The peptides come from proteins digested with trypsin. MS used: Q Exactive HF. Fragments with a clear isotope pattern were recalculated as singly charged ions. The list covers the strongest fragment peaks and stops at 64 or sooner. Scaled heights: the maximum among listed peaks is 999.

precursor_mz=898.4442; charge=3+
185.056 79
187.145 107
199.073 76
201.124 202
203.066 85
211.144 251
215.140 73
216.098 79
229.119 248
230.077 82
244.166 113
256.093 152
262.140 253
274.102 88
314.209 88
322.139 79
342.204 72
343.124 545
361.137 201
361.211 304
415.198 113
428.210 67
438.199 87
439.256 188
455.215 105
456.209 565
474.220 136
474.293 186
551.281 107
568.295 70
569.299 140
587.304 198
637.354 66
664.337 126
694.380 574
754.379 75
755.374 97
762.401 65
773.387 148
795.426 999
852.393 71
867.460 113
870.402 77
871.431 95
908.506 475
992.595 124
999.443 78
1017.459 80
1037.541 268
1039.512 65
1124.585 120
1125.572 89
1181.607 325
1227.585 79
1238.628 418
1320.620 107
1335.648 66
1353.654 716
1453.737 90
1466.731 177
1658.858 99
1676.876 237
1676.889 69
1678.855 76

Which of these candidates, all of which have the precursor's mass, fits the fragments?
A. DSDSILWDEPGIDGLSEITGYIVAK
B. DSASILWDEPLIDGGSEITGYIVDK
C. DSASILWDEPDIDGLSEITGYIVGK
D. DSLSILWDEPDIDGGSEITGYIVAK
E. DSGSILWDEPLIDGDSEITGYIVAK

(B)
Ion matches (b and y): 1 for A, 22 for B, 8 for C, 1 for D and 1 for E.

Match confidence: confident, 99%
Labelled peaks: b2-H2O (185.056) | internal-IT-CO (187.145) | internal-SI (201.124) | b2 (203.066) | internal-PL (211.144) | internal-IT (215.140) | internal-ID (229.119) | internal-DGG (230.077) | b3-H2O (256.093) | y2 (262.140) | b3 (274.102) | internal-SIL (314.209) | internal-TGY (322.139) | internal-LID (342.204) | b4-H2O (343.124) | b4 (361.137) | y3 (361.211) | internal-LWD (415.198) | internal-PLID (439.256) | internal-DEPL (455.215) | b5-H2O (456.209) | b5 (474.220) | y4 (474.293) | b6-H2O (569.299) | b6 (587.304) | y5 (637.354) | y6 (694.380) | b7-H2O (755.374) | b7 (773.387) | y7 (795.426) | b8-H2O (870.402) | y8 (908.506) | b9-H2O (999.443) | b9 (1017.459) | y9 (1037.541) | y10 (1124.585) | y11 (1181.607) | b11 (1227.585) | y12 (1238.628) | y13-H2O (1335.648) | y13 (1353.654) | y14 (1466.731) | y16-H2O (1658.858) | y16 (1676.876)